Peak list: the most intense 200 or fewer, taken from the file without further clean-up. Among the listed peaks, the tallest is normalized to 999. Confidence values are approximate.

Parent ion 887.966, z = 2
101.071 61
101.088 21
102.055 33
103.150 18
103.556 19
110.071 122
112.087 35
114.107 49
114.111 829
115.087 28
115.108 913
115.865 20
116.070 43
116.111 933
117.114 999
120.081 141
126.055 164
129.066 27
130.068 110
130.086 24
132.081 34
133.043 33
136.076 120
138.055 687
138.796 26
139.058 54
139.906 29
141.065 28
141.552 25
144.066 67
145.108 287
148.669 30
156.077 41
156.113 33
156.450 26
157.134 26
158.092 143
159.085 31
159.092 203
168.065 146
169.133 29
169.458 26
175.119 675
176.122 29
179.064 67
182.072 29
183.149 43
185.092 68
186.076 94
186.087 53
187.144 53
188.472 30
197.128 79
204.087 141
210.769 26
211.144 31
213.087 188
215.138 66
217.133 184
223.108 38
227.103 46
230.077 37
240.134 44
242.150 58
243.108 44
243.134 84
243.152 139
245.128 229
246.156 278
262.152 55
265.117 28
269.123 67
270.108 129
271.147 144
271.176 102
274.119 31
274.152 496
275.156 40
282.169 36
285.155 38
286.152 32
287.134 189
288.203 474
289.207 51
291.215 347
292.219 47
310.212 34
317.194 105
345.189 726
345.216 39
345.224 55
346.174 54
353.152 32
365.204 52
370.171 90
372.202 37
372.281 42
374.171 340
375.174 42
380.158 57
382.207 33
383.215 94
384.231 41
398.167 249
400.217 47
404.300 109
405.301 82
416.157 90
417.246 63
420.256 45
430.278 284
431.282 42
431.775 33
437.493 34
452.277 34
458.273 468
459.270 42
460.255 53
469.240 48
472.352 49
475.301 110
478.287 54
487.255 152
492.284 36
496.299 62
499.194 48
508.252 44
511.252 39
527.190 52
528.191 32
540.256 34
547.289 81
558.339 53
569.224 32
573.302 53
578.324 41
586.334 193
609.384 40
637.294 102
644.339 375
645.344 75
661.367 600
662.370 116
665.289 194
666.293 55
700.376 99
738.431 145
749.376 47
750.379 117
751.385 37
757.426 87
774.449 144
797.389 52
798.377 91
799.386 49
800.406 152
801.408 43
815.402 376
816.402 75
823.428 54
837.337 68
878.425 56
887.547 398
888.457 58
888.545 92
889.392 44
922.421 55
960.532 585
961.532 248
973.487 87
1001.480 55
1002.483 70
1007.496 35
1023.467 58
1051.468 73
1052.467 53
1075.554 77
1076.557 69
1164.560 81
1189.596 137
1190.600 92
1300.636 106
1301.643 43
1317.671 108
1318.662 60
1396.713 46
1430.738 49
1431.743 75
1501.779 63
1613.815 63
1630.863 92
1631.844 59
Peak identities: 101.071 is Q immonium, 102.055 is E immonium, 112.087 is R-NH3 immonium, 114.107 is reporter ion, 114.111 is reporter ion, 115.108 is reporter ion, 116.111 is reporter ion, 117.114 is reporter ion, 120.081 is F immonium, 145.108 is whole tag, 158.092 is y1-NH3, 159.092 is W immonium, 175.119 is y1, 176.122 is y1 13C, 183.149 is LP-CO internal, 211.144 is LP internal, 215.138 is EL-CO internal, 217.133 is PF-CO internal, 230.077 is ND internal, 242.150 is LQ internal, 243.108 is QN internal, 243.134 is EL internal, 245.128 is PF internal, 246.156 is a1, 271.176 is y2-NH3, 274.152 is b1, 275.156 is b1 13C, 288.203 is y2, 289.207 is y2 13C, 317.194 is a2, 345.189 is b2, 374.171 is PFE internal, 375.174 is PFE internal 13C, 400.217 is y3-NH3, 416.157 is NDW internal, 417.246 is y3, 430.278 is a3, 431.282 is a3 13C, 458.273 is b3, 487.255 is LPFE internal, 547.289 is y4-NH3, 558.339 is a4, 586.334 is b4, 644.339 is y5-NH3, 645.344 is y5-NH3 13C, 661.367 is y5, 662.370 is y5 13C, 700.376 is b5, 757.426 is y6-NH3, 774.449 is y6, 797.389 is b6-H2O, 798.377 is b6-NH3, 799.386 is b6-NH3 13C, 815.402 is b6, 816.402 is b6 13C, 960.532 is y7, 961.532 is y7 13C, 973.487 is a7, 1001.480 is b7, 1075.554 is y8, 1076.557 is y8 13C, 1189.596 is y9, 1190.600 is y9 13C, 1300.636 is y10-NH3, 1301.643 is y10-NH3 13C, 1430.738 is y11, 1431.743 is y11 13C, 1501.779 is y12
Ranked matches:
1) (itraq4)-EALQNDWLPFELR, probability 0.99
PTMs: an iTRAQ 4-plex tag on the N-terminus; Share of listed intensity explained: 61%; Bonds covered: 11 of 12

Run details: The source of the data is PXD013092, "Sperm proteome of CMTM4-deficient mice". The specimen is from Mus musculus. Recorded for this sample: material: sperm; itraq mix: Cmtm4 knockout and wild type. Digestion: trypsin. Instrument: Q Exactive.